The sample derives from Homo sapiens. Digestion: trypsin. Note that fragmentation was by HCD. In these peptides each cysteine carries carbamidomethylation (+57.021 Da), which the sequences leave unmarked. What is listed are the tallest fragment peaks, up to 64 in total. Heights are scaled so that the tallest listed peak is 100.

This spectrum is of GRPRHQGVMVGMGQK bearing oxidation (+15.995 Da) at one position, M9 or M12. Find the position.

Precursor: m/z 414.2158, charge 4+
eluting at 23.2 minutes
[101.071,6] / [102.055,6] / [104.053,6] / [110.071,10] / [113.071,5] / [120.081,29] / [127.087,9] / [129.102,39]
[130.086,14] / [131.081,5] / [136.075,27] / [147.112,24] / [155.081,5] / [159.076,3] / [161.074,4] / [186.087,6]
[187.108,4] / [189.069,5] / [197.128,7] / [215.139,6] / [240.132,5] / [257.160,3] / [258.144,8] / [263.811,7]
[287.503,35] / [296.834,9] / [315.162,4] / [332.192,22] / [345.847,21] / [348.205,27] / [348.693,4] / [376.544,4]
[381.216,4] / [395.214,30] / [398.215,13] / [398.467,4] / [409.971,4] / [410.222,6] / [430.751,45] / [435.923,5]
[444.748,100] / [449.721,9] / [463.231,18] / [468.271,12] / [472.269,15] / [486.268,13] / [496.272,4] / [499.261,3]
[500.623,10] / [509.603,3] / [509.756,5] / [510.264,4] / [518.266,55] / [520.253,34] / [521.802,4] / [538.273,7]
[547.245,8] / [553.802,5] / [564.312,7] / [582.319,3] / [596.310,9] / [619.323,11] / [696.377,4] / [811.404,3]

Localized to M9: GRPRHQGVM(ox)VGMGQK. Compatible with b9^3+ at 345.847, b9^2+ at 518.266 and y5 at 520.253: M9. Not compatible: M12.

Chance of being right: 99%
Interpreted peaks: 101.071 is imm Q, 104.053 is imm M, 110.071 is imm H, 129.102 is y1-H2O, 130.086 is y1-NH3, 147.112 is y1, 161.074 is int GM-CO, 186.087 is int QG, 189.069 is int GM, 257.160 is y2-H2O, 258.144 is y2-NH3, 263.811 is b7^3+, 296.834 is b8^3+, 315.162 is y3-NH3, 332.192 is y3, 345.847 is b9^3+, 395.214 is b7^2+, 398.215 is precursor-CH4SO^4+, 398.467 is precursor-CH4SO^4+ 13C, 444.748 is b8^2+, 463.231 is y4, 509.756 is b9-NH3^2+, 518.266 is b9^2+, 520.253 is y5, 596.310 is b11^2+, 619.323 is y6